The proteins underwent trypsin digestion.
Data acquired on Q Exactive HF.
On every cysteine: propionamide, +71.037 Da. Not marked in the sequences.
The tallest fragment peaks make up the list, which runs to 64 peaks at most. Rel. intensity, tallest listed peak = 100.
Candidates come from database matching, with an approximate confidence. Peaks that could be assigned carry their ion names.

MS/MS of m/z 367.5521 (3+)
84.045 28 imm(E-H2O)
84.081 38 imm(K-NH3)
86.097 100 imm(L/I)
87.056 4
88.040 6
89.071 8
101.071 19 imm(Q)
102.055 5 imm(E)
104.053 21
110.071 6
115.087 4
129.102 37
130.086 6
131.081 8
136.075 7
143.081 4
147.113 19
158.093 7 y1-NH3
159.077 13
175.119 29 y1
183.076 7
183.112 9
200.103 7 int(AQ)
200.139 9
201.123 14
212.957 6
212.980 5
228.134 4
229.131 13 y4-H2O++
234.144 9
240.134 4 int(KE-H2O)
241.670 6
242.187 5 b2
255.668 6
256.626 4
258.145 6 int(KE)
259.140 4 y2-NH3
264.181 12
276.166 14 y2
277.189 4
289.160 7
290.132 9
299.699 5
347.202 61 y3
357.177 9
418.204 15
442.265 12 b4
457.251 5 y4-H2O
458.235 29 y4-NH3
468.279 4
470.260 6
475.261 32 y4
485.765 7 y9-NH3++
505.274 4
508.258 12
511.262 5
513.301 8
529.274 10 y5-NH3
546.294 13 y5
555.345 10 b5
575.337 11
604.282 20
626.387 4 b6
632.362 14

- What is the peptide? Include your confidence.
  IKEALAQATR 0.98